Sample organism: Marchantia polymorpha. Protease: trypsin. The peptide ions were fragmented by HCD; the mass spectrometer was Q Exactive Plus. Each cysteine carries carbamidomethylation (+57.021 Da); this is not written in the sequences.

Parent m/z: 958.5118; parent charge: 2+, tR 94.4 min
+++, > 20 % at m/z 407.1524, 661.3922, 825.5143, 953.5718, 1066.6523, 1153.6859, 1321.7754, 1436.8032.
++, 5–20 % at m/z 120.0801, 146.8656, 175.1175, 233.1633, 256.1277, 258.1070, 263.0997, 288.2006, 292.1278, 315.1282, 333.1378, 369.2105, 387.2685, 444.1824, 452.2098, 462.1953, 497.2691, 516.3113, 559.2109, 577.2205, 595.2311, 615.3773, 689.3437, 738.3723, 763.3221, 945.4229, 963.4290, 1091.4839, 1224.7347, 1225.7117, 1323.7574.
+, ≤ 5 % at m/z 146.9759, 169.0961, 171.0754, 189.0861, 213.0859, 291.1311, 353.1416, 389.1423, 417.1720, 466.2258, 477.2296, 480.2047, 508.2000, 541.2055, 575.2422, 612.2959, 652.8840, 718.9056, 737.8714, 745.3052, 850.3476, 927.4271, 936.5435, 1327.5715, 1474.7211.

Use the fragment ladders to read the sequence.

Precursor m/z 958.5118, charge 2+, neutral mass 1915.009 Da.

y-ion series, C-terminus onward, starting at 19.018 (water plus a proton):
y1 175.1175: +156.0997 = R
y2 288.2006: +113.0831 = L/I
y3 387.2685: +99.0679 = V
y4 516.3113: +129.0428 = E
y5 615.3773: +99.0660 = V
y7 825.5143: +210.1370 = a gap, perhaps L/I + P
y8 953.5718: +128.0575 = Q
y9 1066.6523: +113.0805 = L/I
y10 1153.6859: +87.0336 = S
y11 1224.7347: +71.0488 = A
y12 1321.7754: +97.0407 = P
y13 1436.8032: +115.0278 = D
Last y -> MH+ (whole peptide): 479.21 = a gap, not read here

b ladder as read from the N-terminus, with a proton (1.007) as the base:
b2 189.0861: +188.0788 = a gap, perhaps G + M, or S + T
b4 333.1378: +144.0517 = a gap, perhaps G + S
b5 480.2047: +147.0669 = F
b6 595.2311: +115.0264 = D
b8 763.3221: +168.0910 = a gap, perhaps A + P
b9 850.3476: +87.0255 = S
b10 963.4290: +113.0814 = L/I
b11 1091.4839: +128.0549 = Q

These singly charged ions give only part of the sequence: <188.0788><144.0517>FDPASLQ<210.1370>VEVLR. I and L are not distinguished.

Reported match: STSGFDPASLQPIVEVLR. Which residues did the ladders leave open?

- ST: calculated 188.080, observed 188.0788
- SG: calculated 144.053, observed 144.0517
- PI: calculated 210.137, observed 210.1370
The peptide's calculated mass is 1915.005 Da.

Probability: 0.99
Fragment assignments:
imm. F	120.0801
internal PA	169.0961
b2-H2O	171.0754
y1	175.1175
b2	189.0861
internal DP	213.0859
internal PAS	256.1277
b3-H2O	258.1070
internal FD	263.0997
y2	288.2006
internal SGF	292.1278
b4-H2O	315.1282
b4	333.1378
internal PASL	369.2105
y3	387.2685
internal SGFD	407.1524
internal GFDP	417.1720
a5	452.2098
b5-H2O	462.1953
b5	480.2047
internal PASLQ	497.2691
y4	516.3113
b6-H2O	577.2205
b6	595.2311
y5	615.3773
y12-NH3++	652.8840
y12++	661.3922
y13++	718.9056
b8-H2O	745.3052
b8	763.3221
y7	825.5143
b9	850.3476
y8-NH3	936.5435
b10-H2O	945.4229
y8	953.5718
b10	963.4290
y9	1066.6523
b11	1091.4839
y10	1153.6859
y11	1224.7347
y12	1321.7754
y13	1436.8032